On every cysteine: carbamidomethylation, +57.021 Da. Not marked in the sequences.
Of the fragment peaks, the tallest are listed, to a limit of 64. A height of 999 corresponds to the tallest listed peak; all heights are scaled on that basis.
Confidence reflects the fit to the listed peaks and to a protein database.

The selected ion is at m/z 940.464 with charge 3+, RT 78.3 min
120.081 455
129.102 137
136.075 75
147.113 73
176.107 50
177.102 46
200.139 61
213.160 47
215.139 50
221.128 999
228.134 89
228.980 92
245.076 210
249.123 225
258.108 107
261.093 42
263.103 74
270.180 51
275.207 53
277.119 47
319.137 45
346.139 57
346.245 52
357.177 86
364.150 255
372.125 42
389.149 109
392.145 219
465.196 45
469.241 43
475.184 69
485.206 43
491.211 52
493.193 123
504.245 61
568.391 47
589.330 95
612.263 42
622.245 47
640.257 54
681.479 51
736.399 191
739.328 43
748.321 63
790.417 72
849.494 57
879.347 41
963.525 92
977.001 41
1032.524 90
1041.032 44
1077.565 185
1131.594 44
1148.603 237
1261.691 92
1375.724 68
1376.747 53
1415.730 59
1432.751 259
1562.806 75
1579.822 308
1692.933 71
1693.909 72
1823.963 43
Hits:
* TFDEFVQEMIFGNLANNIFNEAKK (99%)
Mods: none
Elemental formula: C128H191N31O39S
Calculated monoisotopic mass: 2818.3636 Da
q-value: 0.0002
Precursor neutral mass: 2818.370 Da
Residues whose order the peaks leave open: T1-F2, M9-I10, N20-E21
Marked peaks: 147.113 -> y1, 275.207 -> y2, 346.245 -> y3, 589.330 -> y5, 736.399 -> y6, 849.494 -> y7, 963.525 -> y8, 1077.565 -> y9, 1148.603 -> y10, 1261.691 -> y11, 1375.724 -> y12, 1432.751 -> y13, 1579.822 -> y14, 790.417 -> y14²⁺, 1823.963 -> y16, 977.001 -> y17²⁺, 1041.032 -> y18²⁺, 249.123 -> b2, 364.150 -> b3, 493.193 -> b4, 640.257 -> b5, 739.328 -> b6, 129.102 -> y1-H2O, 1131.594 -> y10-NH3, 1415.730 -> y13-NH3, 1562.806 -> y14-NH3, 1032.524 -> y18-NH3²⁺, 346.139 -> b3-H2O, 475.184 -> b4-H2O, 622.245 -> b5-H2O, 221.128 -> a2, 465.196 -> a4, 612.263 -> a5, 200.139 -> int(AK), 228.134 -> int(VQ), 245.076 -> int(DE), 258.108 -> int(QE), 261.093 -> int(EM), 263.103 -> int(FD), 277.119 -> int(EF), 319.137 -> int(FGN), 357.177 -> int(VQE), 389.149 -> int(QEM), 392.145 -> int(FDE), 491.211 -> int(DEFV), 504.245 -> int(EFVQ), 120.081 -> immonium F

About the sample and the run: The sample: organism: Metallosphaera javensis and Candidatus Micrarchaeota ARM-1; material: whole cells; treatment: co-culture with symbiont ARM-1. Digest: trypsin. Fragment spectra were generated by HCD and measured on Orbitrap Exploris 480.